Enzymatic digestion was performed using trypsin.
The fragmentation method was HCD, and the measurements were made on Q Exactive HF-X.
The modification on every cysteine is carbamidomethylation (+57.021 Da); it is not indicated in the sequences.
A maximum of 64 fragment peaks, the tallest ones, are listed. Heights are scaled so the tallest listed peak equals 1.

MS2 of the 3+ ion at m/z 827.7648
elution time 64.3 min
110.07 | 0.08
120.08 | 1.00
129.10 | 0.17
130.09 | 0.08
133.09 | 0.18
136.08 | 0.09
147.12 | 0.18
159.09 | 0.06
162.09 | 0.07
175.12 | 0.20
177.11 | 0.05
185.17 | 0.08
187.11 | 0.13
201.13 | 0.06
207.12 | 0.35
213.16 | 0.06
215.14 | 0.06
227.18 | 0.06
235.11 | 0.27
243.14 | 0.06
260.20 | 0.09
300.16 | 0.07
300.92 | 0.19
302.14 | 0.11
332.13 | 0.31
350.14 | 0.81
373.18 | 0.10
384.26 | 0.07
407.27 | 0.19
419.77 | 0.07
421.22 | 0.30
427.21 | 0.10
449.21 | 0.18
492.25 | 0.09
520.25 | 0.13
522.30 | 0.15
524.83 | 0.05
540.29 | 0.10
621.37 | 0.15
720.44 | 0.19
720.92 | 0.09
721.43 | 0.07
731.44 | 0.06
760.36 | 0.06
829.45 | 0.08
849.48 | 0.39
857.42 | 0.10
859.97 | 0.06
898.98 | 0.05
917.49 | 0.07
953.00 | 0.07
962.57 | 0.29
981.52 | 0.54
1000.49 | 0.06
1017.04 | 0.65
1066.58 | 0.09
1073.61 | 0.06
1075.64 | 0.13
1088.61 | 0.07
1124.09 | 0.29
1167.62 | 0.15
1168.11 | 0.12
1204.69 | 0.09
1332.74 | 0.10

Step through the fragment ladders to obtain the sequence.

Precursor neutral mass is 2480.273 Da (m/z 827.7648, charge state 3+).

y series (read from the C-terminus; start 19.018, water plus a proton):
y1 147.12: +128.10 = K
y2 260.20: +113.08 = L/I
y3 407.27: +147.07 = F
y4 522.30: +115.03 = D
y5 621.37: +99.07 = V
y6 720.44: +99.07 = V
y7 849.48: +129.04 = E
y8 962.57: +113.09 = L/I
y9 1075.64: +113.07 = L/I
y10 1204.69: +129.05 = E
y11 1332.74: +128.05 = Q
What remains between the final y ion and the whole peptide (MH+)? 1148.54 = a stretch of undetermined residues

b ladder (N-terminus first), start = proton (1.007):
b2 235.11: +234.10 = a mass that would fit A + Y, or F + S, or H + P
b3 350.14: +115.03 = D
b4 449.21: +99.07 = V
b5 520.25: +71.04 = A

b 520.25 plus y 1332.74 differs from the neutral mass plus two protons by 629.30 = a stretch of undetermined residues

Reading, N- to C-terminus: [gap 234.10]DVA[gap 629.30]QELLEVVDFLK (unresolved stretches are given as masses). Each L may be isoleucine.

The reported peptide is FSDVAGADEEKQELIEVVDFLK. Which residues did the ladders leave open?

234.10 Da is FS, whose residues add up to 234.100.
629.30 Da is GADEEK, whose residues add up to 629.266.
Its calculated mass is 2480.232 Da, and the precursor gives 2480.273.

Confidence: 99%
Peak labels:
120.08: F immonium
129.10: y_1-H2O
130.09: y_1-NH3
147.12: y_1
207.12: a_2
215.14: internal EL-CO
227.18: internal LI
235.11: b_2
243.14: internal EL
260.20: y_2
302.14: internal SDV
332.13: b_3-H2O
350.14: b_3
373.18: internal SDVA
407.27: y_3
449.21: b_4
492.25: a_5
520.25: b_5
522.30: y_4
621.37: y_5
720.44: y_6
760.36: b_14++
849.48: y_7
859.97: y_14++
917.49: y_15++
953.00: y_16++
962.57: y_8
981.52: y_17++
1017.04: y_18++
1066.58: y_19++
1075.64: y_9
1124.09: y_20++
1204.69: y_10
1332.74: y_11